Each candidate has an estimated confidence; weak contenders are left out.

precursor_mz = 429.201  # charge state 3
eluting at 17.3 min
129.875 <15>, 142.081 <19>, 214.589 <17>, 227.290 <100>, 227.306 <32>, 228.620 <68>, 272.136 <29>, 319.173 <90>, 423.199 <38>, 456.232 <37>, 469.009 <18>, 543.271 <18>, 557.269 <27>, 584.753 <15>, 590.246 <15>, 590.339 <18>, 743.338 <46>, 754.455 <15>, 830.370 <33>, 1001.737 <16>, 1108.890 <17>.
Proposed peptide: LGRDDGESHGSR
Probability: 90%
Other contenders: -
Molecular formula: C49H80N20O21
Calculated mass: 1284.5807 Da
Matched intensity: 54%
Bond coverage: 4 of 11
Peak identities:
y3: 319.173
y4: 456.232
y4^2+: 228.620
y5^2+: 272.136
b5: 557.269
b7: 743.338
b8: 830.370
precursor-18^3+: 423.199

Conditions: Organism: Arabidopsis thaliana. Sample conditions: strain: Col-0; material: seedlings, 7-day-old; extract: streptavidin pull-down of biotinylated proteins, on-bead trypsin digest. Proteins were cut into peptides with trypsin. The instrument was Orbitrap Exploris 480, and the fragmentation method was HCD.